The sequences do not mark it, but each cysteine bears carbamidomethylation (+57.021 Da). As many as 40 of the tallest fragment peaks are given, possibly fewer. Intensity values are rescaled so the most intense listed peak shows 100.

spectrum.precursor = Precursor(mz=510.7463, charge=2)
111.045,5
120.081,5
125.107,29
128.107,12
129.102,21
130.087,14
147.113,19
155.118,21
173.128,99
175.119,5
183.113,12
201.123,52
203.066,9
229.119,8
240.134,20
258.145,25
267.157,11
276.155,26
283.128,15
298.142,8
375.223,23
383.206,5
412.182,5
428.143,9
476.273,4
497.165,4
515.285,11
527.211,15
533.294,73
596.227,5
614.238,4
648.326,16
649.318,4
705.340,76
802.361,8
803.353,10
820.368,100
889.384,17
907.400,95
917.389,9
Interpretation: LSDGDGTVEK
Probability: 99%
Molecular formula: C41H69N11O19 | Monoisotopic mass: 1019.4771 Da | Mass error: +0.9 ppm | Matched intensity: 80% | Bond coverage: 9 of 9 | Protein: Soluble calcium-activated nucleotidase 1 (CANT1, Q8WVQ1) | Residues: 201-210 | Species: Homo sapiens | Precursor neutral mass: 1019.478 Da
Interpreted peaks:
* 147.113 = y1
* 276.155 = y2
* 375.223 = y3
* 476.273 = y4
* 533.294 = y5
* 648.326 = y6
* 705.340 = y7
* 820.368 = y8
* 907.400 = y9
* 201.123 = b2
* 129.102 = y1-18
* 130.087 = y1-17
* 258.145 = y2-18
* 515.285 = y5-18
* 802.361 = y8-18
* 889.384 = y9-18
* 183.113 = b2-18
* 298.142 = b3-18
* 527.211 = b6-18
* 173.128 = a2
* 203.066 = internal-SD
* 229.119 = internal-VE

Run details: Taxonomy: Homo sapiens. The spectra were recorded with HCD fragmentation.